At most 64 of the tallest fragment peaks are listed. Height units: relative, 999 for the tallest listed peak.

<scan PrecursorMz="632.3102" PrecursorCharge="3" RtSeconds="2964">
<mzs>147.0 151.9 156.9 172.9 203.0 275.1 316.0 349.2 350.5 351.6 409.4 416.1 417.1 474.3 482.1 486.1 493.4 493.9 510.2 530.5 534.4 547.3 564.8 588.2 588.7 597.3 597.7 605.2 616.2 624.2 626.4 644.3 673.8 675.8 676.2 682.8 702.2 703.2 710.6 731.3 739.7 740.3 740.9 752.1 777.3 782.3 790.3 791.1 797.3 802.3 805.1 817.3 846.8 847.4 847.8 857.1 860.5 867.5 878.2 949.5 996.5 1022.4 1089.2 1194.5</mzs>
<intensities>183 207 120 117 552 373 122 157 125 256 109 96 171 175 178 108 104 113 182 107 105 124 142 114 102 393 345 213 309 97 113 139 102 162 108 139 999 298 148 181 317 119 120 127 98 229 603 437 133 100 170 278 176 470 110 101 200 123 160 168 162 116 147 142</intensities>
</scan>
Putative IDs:
#1 SDLTNSGKKFDPNTDGAK	0.99
Error: +1.0 ppm
Intensity explained: 43%
Protein: Uncharacterized protein (H16_A1359, Q0KBX4)
Observed mass: 1893.909 Da
Stretches of unproven order: S1-D2, S6-F10, N13-D15, G16-A17
Ions assigned: 147.0 y1 | 275.1 y3 | 605.2 y6 | 702.2 y7 | 351.6 y7^2 | 817.3 y8 | 409.4 y8^2 | 682.8 y13^2 | 739.7 y14^2 | 790.3 y15^2 | 846.8 y16^2 | 203.0 b2 | 316.0 b3 | 417.1 b4 | 597.3 b11^2 | 588.2 y6-NH3 or b11-H2O^2 | 626.4 precursor-H2O^3 | 703.2 y7 isotope

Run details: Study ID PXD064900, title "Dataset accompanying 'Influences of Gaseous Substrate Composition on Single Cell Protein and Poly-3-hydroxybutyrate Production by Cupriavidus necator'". The sample was taken from Cupriavidus necator H16. Experimental condition: strain: H16 (ATCC 17699); material: cell pellet; medium: defined minimal medium DSM 55 modified. Enzyme: trypsin. These spectra were measured on Orbitrap Fusion Lumos. Fragments were measured at unit resolution, so match them within 0.5 m/z.